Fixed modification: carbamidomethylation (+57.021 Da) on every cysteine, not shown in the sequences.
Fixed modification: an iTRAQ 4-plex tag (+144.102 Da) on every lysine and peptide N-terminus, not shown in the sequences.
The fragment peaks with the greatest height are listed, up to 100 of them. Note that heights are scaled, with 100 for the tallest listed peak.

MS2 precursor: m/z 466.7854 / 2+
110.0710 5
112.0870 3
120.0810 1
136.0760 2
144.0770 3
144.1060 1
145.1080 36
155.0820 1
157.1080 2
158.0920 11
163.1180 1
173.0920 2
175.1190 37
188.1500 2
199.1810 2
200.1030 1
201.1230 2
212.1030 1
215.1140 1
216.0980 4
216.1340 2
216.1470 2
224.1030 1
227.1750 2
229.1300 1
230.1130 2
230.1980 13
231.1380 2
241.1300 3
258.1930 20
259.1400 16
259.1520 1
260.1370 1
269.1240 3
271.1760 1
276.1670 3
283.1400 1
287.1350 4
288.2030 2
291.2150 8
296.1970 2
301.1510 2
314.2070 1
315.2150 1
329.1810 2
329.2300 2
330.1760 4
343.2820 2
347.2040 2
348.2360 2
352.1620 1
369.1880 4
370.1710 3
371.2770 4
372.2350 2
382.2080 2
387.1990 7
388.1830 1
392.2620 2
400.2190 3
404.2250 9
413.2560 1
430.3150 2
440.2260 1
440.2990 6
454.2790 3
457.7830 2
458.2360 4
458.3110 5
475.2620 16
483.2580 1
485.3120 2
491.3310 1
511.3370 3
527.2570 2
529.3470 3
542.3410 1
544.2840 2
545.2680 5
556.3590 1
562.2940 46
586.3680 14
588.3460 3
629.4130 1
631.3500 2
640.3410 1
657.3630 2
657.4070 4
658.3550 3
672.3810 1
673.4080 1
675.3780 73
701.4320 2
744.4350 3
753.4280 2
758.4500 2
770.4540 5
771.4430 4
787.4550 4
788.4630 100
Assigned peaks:
y1 +R: 175.1190
y2 +T: 276.1670
y3 +A: 347.2040
y4 +G: 404.2250
y5 +A: 475.2620
y6 +S: 562.2940
y7 +L: 675.3780
b1 +L: 258.1930
b2 +L: 371.2770
b3 +S: 458.3110
b4 +A: 529.3470
b5 +G: 586.3680
b6 +A: 657.4070
b7 +T: 758.4500
y1-H2O: 157.1080
y1-NH3: 158.0920
y2-NH3: 259.1400
y3-NH3: 330.1760
y4-NH3: 387.1990
y5-NH3: 458.2360
y5-H2O++: 229.1300
y6-H2O: 544.2840
y6-NH3: 545.2680
y7-H2O: 657.3630
y7-NH3: 658.3550
b3-H2O: 440.2990
b4-H2O: 511.3370
a1: 230.1980
a2: 343.2820
a3: 430.3150
a6: 629.4130
precursor-H2O++: 457.7830
internal-AT-H2O: 155.0820
internal-AT: 173.0920
internal-AGA: 200.1030
internal-LS: 201.1230
internal-GAT-H2O: 212.1030
internal-SAG: 216.0980
internal-GAT: 230.1130
internal-SAGA: 287.1350
internal-AGAT: 301.1510
internal-LSAG: 329.1810
immonium R-NH3: 112.0870
tag ion: 145.1080
Candidate peptides:
* LLSAGATR | 0.99
Mods: only the fixed ones | Formula: C37[13C]3H73N12[15N]O12 | Calculated mass: 931.5573 Da | Explained intensity: 64% | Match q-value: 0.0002 | Observed mass: 931.556 Da

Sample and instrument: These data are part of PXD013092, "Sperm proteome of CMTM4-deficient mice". The biological source of the sample is Mus musculus. Sample details: material: sperm; itraq mix: Cmtm4 knockout and wild type. Peptides were generated by digestion with trypsin. MS instrument: Q Exactive.